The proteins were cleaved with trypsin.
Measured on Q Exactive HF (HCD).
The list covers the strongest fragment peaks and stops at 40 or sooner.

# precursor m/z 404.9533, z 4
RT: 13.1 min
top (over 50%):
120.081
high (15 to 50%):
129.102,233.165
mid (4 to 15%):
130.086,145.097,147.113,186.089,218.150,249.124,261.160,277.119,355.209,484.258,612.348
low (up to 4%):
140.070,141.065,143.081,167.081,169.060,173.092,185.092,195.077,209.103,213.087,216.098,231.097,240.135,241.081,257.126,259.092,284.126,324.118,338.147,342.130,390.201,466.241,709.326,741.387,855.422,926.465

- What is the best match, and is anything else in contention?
  IFEETAANEKEHAK (firm, 99%)

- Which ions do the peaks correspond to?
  [(120.081, "Imm-F"), (233.165, "a(2)"), (129.102, "y(1)-H2O"), (249.124, "int FE-CO"), (147.113, "y(1)"), (261.160, "b(2)"), (218.150, "y(2)"), (130.086, "y(1)-NH3"), (145.097, "int TA-CO"), (277.119, "int FE"), (186.089, "int AN"), (355.209, "y(3)"), (612.348, "y(5)"), (484.258, "y(4)"), (741.387, "y(6)"), (173.092, "int TA"), (390.201, "b(3)"), (241.081, "int EE-H2O"), (259.092, "int EE"), (213.087, "int ET-H2O"), (231.097, "int ET"), (855.422, "y(7)"), (209.103, "int HA"), (143.081, "int AA"), (926.465, "y(8)"), (466.241, "y(4)-H2O"), (338.147, "int EHA"), (257.126, "int AAN")]

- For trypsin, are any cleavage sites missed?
  missed=1; after K10.